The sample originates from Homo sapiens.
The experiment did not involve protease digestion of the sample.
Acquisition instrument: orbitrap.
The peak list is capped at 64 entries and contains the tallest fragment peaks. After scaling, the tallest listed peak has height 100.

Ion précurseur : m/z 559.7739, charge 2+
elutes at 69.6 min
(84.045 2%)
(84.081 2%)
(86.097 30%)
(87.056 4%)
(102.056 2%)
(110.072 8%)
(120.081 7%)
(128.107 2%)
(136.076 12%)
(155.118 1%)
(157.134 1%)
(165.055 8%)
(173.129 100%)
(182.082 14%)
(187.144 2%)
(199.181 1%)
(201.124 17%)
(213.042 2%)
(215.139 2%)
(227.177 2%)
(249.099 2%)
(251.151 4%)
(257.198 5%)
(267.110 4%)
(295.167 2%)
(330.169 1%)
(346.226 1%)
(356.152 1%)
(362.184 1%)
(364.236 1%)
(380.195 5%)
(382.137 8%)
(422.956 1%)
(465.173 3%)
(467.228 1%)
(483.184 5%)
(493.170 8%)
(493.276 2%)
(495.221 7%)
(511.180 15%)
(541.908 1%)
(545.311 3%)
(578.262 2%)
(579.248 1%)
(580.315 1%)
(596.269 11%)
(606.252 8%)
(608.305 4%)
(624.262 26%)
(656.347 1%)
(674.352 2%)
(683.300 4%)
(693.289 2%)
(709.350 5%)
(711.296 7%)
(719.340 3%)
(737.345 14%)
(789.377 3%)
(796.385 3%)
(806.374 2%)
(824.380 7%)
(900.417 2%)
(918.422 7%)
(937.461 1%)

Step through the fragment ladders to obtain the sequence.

For precursor m/z 559.7739 and charge 2+: neutral mass 1117.533 Da.

y ions read from the C-terminal end; the starting point is water plus a proton (19.018):
y1 182.082: +163.064 = Y
y2 295.167: +113.085 = L/I
y4 545.311: +250.144 = a gap consistent with H + L/I
y5 674.352: +129.041 = E
y6 789.377: +115.025 = D
y7 918.422: +129.045 = E
Delta mass, final y ion to intact peptide (MH+): 200.12 = a gap consistent with L/I + S, or T + V

Stepping through the b ions from the N-terminus, beginning from a proton (1.007):
b2 201.124: +200.117 = a gap consistent with L/I + S, or T + V
b3 330.169: +129.045 = E
b 711.296: +381.127 = a gap that this step does not resolve
b 824.380: +113.084 = L/I
b 937.461: +113.081 = L/I
MH+ less water exceeds the last b ion by 163.07, corresponding to Y

Given the precursor mass, the b ion at 711.296 and the y ion at 545.311 break bonds that are 137.06 apart: H

Partial sequence: {200.117}EDEHLLY. L = Leu or Ile.

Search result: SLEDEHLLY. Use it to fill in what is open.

SL accounts for the 200.117 gap (calc. 200.116).
Its calculated mass is 1117.529 Da, and the precursor gives 1117.533.

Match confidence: 99%
Peak labels:
m/z 84.05: imm. E-18
m/z 86.10: imm. L/I
m/z 102.06: imm. E
m/z 110.07: imm. H
m/z 136.08: imm. Y
m/z 173.13: a2
m/z 182.08: y1
m/z 199.18: internal LL-28
m/z 201.12: b2
m/z 227.18: internal LL
m/z 249.10: internal EH-18
m/z 251.15: internal HL
m/z 267.11: internal EH
m/z 295.17: y2
m/z 330.17: b3
m/z 356.15: b6^2
m/z 362.18: internal EHL-18
m/z 364.24: internal HLL
m/z 380.20: internal EHL
m/z 382.14: internal DEH
m/z 493.28: internal EHLL
m/z 495.22: internal DEHL
m/z 511.18: internal EDEH
m/z 545.31: y4
m/z 656.35: y5-18
m/z 674.35: y5
m/z 683.30: a6
m/z 693.29: b6-18
m/z 711.30: b6
m/z 789.38: y6
m/z 796.39: a7
m/z 806.37: b7-18
m/z 824.38: b7
m/z 900.42: y7-18
m/z 918.42: y7
m/z 937.46: b8